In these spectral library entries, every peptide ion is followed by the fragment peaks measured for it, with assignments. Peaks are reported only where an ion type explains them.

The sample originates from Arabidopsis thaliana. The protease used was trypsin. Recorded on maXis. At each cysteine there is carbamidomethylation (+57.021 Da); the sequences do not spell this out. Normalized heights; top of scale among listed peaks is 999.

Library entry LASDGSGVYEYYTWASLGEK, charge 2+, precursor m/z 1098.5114
333.176 248 y3+
446.260 264 y4+
533.296 278 y5+
604.326 312 y6+
669.320 607 b8-H2O+
687.333 971 b8+
790.408 406 y7+
850.389 477 b9+
891.457 464 y8+
979.438 544 b10+
1006.447 271 y18++
1089.505 338 parent-H2O++
1217.590 539 y10+
1346.630 575 y11+
1509.689 786 y12+
1510.694 999 y12+ M+1
Estimated probability: 0.99

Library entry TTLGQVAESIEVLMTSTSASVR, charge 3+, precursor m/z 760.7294
356.196 133 int. GQVA
361.221 228 y3+
519.291 705 y5+
582.318 97 b6-H2O+
600.336 253 b6+
620.335 461 y6+
671.376 147 b7+
689.355 107 y7-H2O+
707.365 849 y7+
800.413 210 b8+
808.411 817 y8+
881.455 113 y17-H2O++
881.955 186 y17-NH3++
921.445 152 y9-H2O+
939.459 999 y9+
974.482 232 y19-NH3++
1052.550 172 y10+
1129.574 317 b11+
1210.641 180 b12-H2O+
Estimated probability: 0.99